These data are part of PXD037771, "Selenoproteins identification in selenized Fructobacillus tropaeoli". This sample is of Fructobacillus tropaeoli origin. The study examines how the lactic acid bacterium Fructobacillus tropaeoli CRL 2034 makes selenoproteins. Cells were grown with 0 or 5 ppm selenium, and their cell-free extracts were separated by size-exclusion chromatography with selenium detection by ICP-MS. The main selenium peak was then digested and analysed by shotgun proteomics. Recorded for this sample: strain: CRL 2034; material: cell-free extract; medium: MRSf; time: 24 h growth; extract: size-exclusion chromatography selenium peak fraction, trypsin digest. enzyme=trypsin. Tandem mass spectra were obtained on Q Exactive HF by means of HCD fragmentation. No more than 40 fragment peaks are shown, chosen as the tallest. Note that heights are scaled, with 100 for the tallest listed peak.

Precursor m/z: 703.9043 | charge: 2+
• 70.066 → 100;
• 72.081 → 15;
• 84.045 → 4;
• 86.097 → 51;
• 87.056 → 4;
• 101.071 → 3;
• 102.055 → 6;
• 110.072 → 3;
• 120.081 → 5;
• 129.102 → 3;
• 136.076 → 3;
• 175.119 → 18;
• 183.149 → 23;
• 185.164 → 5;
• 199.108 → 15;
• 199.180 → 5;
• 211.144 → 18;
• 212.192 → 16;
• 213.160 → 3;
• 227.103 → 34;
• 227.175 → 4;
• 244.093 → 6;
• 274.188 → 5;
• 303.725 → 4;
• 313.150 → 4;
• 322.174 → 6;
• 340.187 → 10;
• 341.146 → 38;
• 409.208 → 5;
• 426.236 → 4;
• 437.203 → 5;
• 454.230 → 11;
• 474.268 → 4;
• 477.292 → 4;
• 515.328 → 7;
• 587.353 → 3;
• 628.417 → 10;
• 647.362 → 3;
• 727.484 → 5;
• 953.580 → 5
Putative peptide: LPENPEVINLIR
Match confidence: 0.99
Modifications: none; Formula: C63H107N17O19; Mass error: +0.8 ppm; Observed mass: 1405.794 Da
Interpreted peaks: 70.066 P immonium; 72.081 V immonium; 84.045 E-H2O immonium; 86.097 L/I immonium; 87.056 N immonium; 102.055 E immonium; 175.119 y1; 183.149 a2; 185.164 internal VI-CO; 199.108 internal PE-CO; 199.180 internal LI-CO; 211.144 b2; 213.160 internal VI; 227.103 internal PE; 227.175 internal LI; 244.093 internal EN; 322.174 b3-H2O; 340.187 b3; 341.146 internal PEN; 426.236 a4; 437.203 b4-NH3; 454.230 b4; 477.292 y8 2+; 515.328 y4; 628.417 y5; 647.362 y11 2+; 727.484 y6; 953.580 y8